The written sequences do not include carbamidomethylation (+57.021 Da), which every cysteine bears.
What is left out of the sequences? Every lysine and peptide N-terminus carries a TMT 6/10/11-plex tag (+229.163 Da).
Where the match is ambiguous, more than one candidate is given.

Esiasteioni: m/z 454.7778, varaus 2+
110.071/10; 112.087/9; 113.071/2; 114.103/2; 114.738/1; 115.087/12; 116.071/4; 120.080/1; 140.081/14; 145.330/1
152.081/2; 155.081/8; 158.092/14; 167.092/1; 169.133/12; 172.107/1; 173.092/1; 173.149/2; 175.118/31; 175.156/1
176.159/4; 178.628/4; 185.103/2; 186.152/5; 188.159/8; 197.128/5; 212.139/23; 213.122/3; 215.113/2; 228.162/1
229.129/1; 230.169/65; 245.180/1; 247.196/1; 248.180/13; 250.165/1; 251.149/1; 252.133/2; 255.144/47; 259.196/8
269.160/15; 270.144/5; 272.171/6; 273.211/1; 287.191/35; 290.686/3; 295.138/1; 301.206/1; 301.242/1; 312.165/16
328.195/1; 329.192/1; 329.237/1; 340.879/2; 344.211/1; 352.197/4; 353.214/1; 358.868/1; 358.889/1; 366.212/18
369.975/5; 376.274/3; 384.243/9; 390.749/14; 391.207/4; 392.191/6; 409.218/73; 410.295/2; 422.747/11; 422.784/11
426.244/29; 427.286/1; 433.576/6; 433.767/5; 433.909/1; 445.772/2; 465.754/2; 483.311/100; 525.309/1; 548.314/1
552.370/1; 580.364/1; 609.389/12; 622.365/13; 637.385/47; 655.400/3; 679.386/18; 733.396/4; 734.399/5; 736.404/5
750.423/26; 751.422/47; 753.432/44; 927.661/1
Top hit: GPVPGPR (very strong, 99%)
PTMs: only the fixed ones
Mass error: -3.5 ppm
Explained intensity: 57%
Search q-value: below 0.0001
Protein match: Cleavage stimulation factor subunit 2 (Cstf2, Q8BIQ5)
Location: 472-478
Protein's organism: Mus musculus
Residues whose order the peaks leave open: none
Ions assigned: {"Imm-R-NH3": 112.087, "int PG": 155.081, "y1-NH3": 158.092, "int PV-CO": 169.133, "y1": 175.118, "int PV": 197.128, "intact tag": 230.169, "int PGP": 252.133, "y2-NH3": 255.144, "a1": 259.196, "y2": 272.171, "b1": 287.191, "y3-NH3": 312.165, "y3": 329.192, "b2": 384.243, "y4-NH3": 409.218, "y4": 426.244, "prec-H2O++": 445.772, "b3": 483.311, "y5": 525.309, "a4": 552.370, "b4": 580.364, "a5": 609.389, "y6": 622.365, "b5": 637.385}

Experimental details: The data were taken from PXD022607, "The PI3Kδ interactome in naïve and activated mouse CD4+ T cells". Sample from Mus musculus. Sample details: material: CD4+ T cell blasts; extract: streptavidin affinity purification; mixed: p110δ-AviTag vs control pull-down, unstimulated vs TCR-stimulated. The protein sample was treated with trypsin for digestion. Which instrument and fragmentation? Q Exactive Plus and HCD.